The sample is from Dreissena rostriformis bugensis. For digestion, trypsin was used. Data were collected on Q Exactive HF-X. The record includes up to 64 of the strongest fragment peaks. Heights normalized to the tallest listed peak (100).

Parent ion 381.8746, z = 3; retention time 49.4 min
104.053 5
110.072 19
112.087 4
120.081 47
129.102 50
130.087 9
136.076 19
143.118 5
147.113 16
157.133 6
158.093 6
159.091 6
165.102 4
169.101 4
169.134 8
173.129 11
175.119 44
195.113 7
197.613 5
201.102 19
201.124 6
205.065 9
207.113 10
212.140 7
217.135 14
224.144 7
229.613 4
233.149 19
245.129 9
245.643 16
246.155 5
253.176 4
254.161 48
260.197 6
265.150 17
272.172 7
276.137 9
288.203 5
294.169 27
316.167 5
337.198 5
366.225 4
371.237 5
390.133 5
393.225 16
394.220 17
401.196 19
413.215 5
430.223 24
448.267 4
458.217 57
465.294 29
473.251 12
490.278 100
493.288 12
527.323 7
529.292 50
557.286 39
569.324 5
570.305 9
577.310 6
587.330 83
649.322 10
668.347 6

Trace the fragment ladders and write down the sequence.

For precursor m/z 381.8746 and charge 3+: neutral mass 1142.602 Da.

We read the y series from the C-terminus, starting from water plus a proton (19.018):
y1 175.119: +156.101 = R
y2 246.155: +71.036 = A
y3 393.225: +147.070 = F
y4 490.278: +97.053 = P
y5 587.330: +97.052 = P
From the last y ion to the intact peptide (MH+): 556.28 = a gap of unknown composition

Start at 1.007 (a proton) and follow the b series from the N-terminus:
b2 254.161: +253.154 = tentatively P + R, order unknown
b3 401.196: +147.035 = M(+15.99)
b4 458.217: +57.021 = G
b5 557.286: +99.069 = V

So far the sequence reads <253.154>M[+15.9949]GVPPFAR, with masses in place of the unread parts.

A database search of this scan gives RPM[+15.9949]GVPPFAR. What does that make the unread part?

253.154 Da is RP, whose residues add up to 253.154.
Calculated mass 1142.602 Da; observed 1142.602 Da.

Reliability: probable
Not ruled out: RP[+15.9949]MGVPPFAR, outside chance
Fragment assignments (first sequence): 104.053 is M immonium; 112.087 is R-NH3 immonium; 120.081 is F immonium; 158.093 is y1-NH3; 175.119 is y1; 195.113 is int(PP); 201.102 is b3²⁺; 205.065 is int(M[+15.9949]G); 217.135 is int(PF-CO); 229.613 is b4²⁺; 245.129 is int(PF); 245.643 is y4²⁺; 246.155 is y2; 254.161 is b2; 294.169 is y5²⁺; 316.167 is int(PFA); 337.198 is b3-CH4SO; 393.225 is y3; 394.220 is b4-CH4SO; 401.196 is b3; 413.215 is int(PPFA); 430.223 is a4; 458.217 is b4; 473.251 is y4-NH3; 490.278 is y4; 493.288 is b5-CH4SO; 529.292 is a5; 557.286 is b5; 570.305 is y5-NH3; 587.330 is y5